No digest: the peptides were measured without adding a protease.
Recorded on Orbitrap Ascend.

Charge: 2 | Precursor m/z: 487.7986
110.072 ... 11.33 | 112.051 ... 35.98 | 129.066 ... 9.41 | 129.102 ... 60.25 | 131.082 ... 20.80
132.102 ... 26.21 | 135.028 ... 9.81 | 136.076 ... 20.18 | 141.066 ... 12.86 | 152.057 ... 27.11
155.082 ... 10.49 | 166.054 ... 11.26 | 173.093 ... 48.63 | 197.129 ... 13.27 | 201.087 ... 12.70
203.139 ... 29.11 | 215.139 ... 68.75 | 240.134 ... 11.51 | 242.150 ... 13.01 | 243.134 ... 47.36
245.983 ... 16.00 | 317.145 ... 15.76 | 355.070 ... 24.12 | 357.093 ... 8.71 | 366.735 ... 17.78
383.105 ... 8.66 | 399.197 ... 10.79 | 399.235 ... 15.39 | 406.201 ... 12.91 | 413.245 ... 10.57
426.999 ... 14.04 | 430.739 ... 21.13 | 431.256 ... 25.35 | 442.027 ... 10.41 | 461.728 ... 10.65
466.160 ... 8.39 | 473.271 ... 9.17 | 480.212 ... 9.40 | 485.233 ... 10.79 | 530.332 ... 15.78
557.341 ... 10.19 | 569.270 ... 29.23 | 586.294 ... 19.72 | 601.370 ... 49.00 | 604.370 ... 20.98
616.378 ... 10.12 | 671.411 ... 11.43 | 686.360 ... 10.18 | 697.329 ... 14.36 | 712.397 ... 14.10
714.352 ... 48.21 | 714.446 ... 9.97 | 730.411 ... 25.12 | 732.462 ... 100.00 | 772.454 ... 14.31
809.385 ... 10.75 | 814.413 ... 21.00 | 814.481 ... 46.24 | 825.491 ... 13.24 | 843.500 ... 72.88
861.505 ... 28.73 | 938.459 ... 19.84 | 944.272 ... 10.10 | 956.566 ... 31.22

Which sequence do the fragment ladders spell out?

Given a precursor m/z of 487.7986 and a charge of 2+, the neutral mass equals 973.583 Da.

Here is the y series, read from the C-terminus and starting from water plus a proton (19.018):
y1 132.102: +113.084 = L/I
y2 203.139: +71.037 = A
y? 604.370: +401.231 = a stretch that the mass alone does not identify
y? 732.462: +128.092 = K
y? 861.505: +129.043 = E
From the final y ion to the whole peptide (MH+): 113.08 = L/I

b ladder as read from the N-terminus, with a proton (1.007) as the base:
b2 243.134: +242.127 = a gap that could be E + L/I, or K + N
b? 671.411: +428.277 = a stretch that the mass alone does not identify
b? 772.454: +101.043 = T
b? 843.500: +71.046 = A
Final b -> MH+ less water: 113.08 = L/I

b 671.411 plus y 604.370 differs from the neutral mass plus two protons by 300.18 = a stretch that the mass alone does not identify

So far the sequence reads LEK<gap 300.18>TAL, with masses in place of the unread parts. Each L may be isoleucine.

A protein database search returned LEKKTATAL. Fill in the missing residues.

300.18 = KTA (calculated 300.180)
The whole peptide comes to 973.581 Da, against 973.583 measured.

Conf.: very likely, 95%
Assigned peaks: [(132.102, "y_1"), (203.139, "y_2"), (604.370, "y_6"), (732.462, "y_7"), (366.735, "y_7++"), (861.505, "y_8"), (431.256, "y_8++"), (243.134, "b_2"), (671.411, "b_6"), (772.454, "b_7"), (843.500, "b_8"), (714.446, "y_7-H2O"), (825.491, "b_8-H2O"), (413.245, "b_8-H2O++"), (215.139, "a_2")]